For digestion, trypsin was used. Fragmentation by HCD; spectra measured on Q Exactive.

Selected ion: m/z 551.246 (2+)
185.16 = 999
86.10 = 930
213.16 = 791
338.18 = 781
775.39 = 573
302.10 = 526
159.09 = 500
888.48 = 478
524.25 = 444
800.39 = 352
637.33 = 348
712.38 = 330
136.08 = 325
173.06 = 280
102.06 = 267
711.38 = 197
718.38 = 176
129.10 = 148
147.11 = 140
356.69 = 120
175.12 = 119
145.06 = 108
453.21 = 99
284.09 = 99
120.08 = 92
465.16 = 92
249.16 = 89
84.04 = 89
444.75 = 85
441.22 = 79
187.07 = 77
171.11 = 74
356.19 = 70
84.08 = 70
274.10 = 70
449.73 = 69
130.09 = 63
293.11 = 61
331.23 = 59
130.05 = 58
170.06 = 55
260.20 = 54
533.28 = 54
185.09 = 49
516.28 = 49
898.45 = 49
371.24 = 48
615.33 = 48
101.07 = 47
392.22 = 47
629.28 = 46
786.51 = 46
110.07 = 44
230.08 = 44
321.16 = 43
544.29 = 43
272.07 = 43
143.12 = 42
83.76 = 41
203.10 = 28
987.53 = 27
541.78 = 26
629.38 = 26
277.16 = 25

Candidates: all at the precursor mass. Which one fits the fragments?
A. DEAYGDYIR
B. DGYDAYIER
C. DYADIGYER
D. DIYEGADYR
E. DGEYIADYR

E (DGEYIADYR). Matches (b and y ions) = 1 for A, 2 for B, 4 for C, 4 for D and 9 for E.

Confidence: 99%
Peaks accounted for:
- immonium E-H2O, 84.04
- immonium L/I, 86.10
- immonium E, 102.06
- immonium Y, 136.08
- a2, 145.06
- b2, 173.06
- y1, 175.12
- int GE, 187.07
- int YI-CO, 249.16
- a3, 274.10
- int YI, 277.16
- b3-H2O, 284.09
- int EY, 293.11
- b3, 302.10
- y2-NH3, 321.16
- y2, 338.18
- y3, 453.21
- b4, 465.16
- y4, 524.25
- y5, 637.33
- y6, 800.39